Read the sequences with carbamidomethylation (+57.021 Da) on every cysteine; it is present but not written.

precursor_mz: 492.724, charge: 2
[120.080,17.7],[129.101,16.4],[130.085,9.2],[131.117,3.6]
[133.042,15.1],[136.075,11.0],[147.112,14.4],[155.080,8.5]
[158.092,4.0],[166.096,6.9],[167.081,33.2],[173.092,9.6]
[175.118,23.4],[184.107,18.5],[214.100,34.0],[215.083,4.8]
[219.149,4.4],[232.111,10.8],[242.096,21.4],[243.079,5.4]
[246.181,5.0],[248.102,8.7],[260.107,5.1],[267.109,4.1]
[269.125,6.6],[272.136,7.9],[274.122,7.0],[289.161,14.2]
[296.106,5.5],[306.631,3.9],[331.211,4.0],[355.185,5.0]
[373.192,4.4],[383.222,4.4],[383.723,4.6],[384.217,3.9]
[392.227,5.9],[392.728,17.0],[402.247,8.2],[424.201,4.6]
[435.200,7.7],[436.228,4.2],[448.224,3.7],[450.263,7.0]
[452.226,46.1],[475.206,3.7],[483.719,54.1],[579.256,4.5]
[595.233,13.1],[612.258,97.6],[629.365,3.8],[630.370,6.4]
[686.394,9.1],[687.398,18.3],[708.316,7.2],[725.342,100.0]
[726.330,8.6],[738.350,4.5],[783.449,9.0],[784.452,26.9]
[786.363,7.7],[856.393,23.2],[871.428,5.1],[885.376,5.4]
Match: QMLCYNR (prob. 0.99)
Mods: only the fixed ones
Chemical formula: C40H65N13O12S2
Intensity explained: 55%
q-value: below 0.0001
Species: Mus musculus
Order not shown by the fragments: none
Interpreted peaks:
[120.080,17.7] none,[129.101,16.4] none,[130.085,9.2] none,[131.117,3.6] none
[133.042,15.1] immonium C(cam),[136.075,11.0] immonium Y,[147.112,14.4] none,[155.080,8.5] none
[158.092,4.0] y1-NH3,[166.096,6.9] none,[167.081,33.2] none,[173.092,9.6] none
[175.118,23.4] y1,[184.107,18.5] none,[214.100,34.0] none,[215.083,4.8] none
[219.149,4.4] none,[232.111,10.8] a2,[242.096,21.4] b2-H2O,[243.079,5.4] b2-NH3
[246.181,5.0] none,[248.102,8.7] none,[260.107,5.1] b2,[267.109,4.1] none
[269.125,6.6] none,[272.136,7.9] y2-NH3,[274.122,7.0] int(LC),[289.161,14.2] y2
[296.106,5.5] none,[306.631,3.9] y4^2,[331.211,4.0] none,[355.185,5.0] b3-H2O
[373.192,4.4] b3,[383.222,4.4] none,[383.723,4.6] none,[384.217,3.9] none
[392.227,5.9] none,[392.728,17.0] none,[402.247,8.2] none,[424.201,4.6] none
[435.200,7.7] y3-NH3,[436.228,4.2] none,[448.224,3.7] none,[450.263,7.0] none
[452.226,46.1] y3,[475.206,3.7] none,[483.719,54.1] p-H2O^2,[579.256,4.5] none
[595.233,13.1] y4-NH3,[612.258,97.6] y4,[629.365,3.8] none,[630.370,6.4] none
[686.394,9.1] none,[687.398,18.3] none,[708.316,7.2] y5-NH3,[725.342,100.0] y5
[726.330,8.6] none,[738.350,4.5] none,[783.449,9.0] none,[784.452,26.9] none
[786.363,7.7] none,[856.393,23.2] y6,[871.428,5.1] none,[885.376,5.4] none

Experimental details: The sample under study is from Mus musculus. Experimental condition: material: liver; extract: carbamyl-lysine peptide immunoenrichment. enzyme=trypsin. Spectra were acquired by HCD fragmentation; the instrument was Orbitrap Fusion Lumos.